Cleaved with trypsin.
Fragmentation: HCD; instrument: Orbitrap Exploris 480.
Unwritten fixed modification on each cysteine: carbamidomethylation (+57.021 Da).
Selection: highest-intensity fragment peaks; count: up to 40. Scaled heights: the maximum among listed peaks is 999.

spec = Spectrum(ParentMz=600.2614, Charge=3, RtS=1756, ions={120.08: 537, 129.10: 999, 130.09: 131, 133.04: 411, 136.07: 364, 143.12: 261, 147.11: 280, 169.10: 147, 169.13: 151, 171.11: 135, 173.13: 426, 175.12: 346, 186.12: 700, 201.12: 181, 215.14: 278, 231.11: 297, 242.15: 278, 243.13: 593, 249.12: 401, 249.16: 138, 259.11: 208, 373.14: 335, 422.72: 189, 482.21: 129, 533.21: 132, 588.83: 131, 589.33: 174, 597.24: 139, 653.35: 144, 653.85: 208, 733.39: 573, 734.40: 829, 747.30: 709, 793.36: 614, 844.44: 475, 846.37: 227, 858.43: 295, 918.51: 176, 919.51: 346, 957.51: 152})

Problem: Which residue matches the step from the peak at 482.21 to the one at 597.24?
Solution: The peaks are 115.03 apart, matching aspartate (D) with residue mass 115.03.

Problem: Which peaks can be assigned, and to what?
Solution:
- Imm-F, 120.08
- Imm-C(cam), 133.04
- y1, 175.12
- y3, 482.21
- b4, 533.21
- y4, 597.24
- b6, 747.30
- y6, 793.36
- b7, 846.37

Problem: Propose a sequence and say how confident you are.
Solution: RTDCVDVCPVDCFR (99%)